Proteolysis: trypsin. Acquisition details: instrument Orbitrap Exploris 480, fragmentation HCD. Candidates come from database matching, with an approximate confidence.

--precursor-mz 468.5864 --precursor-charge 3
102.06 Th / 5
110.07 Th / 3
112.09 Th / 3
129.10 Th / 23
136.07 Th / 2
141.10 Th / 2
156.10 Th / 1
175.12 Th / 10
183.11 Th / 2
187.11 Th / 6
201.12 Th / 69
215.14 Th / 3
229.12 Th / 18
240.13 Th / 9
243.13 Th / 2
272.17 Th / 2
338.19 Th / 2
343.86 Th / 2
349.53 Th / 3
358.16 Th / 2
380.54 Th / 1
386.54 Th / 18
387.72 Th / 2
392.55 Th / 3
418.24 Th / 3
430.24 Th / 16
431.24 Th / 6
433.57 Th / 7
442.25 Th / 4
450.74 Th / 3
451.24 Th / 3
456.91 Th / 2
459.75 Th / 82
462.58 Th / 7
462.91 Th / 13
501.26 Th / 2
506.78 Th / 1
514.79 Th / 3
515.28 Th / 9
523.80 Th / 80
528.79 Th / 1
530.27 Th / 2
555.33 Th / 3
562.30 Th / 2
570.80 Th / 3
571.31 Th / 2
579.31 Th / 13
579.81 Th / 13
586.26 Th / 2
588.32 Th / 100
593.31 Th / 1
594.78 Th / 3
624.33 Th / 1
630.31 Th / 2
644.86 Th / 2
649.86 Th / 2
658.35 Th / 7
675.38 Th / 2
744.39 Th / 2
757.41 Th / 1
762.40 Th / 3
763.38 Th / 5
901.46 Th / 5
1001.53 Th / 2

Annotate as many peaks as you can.
588.32 y10++; 459.75 y8++; 523.80 y9++; 201.12 a2+; 229.12 b2+; 430.24 y11+++; 579.81 y10-NH3++; 462.91 precursor-NH3+++; 579.31 y10-H2O++; 175.12 y1+; 515.28 y9-NH3++; 462.58 precursor-H2O+++; 658.35 y5-NH3+; 431.24 y7++; 187.11 int. SV; 901.46 y8-NH3+; 102.06 immonium E; 442.25 y3-NH3+; 349.53 y9+++; 215.14 int. LE-CO; 555.33 y4-NH3+; 112.09 immonium R-NH3; 451.24 y8-NH3++; 392.55 y10+++; 450.74 y8-H2O++; 514.79 y9-H2O++; 387.72 y6++; 501.26 int. CLQR; 358.16 b3+; 338.19 y5++; 630.31 b6+; 644.86 y11++; 243.13 int. LE; 757.41 y6-NH3+

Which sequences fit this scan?
DLEKGSVCLQRR [99%]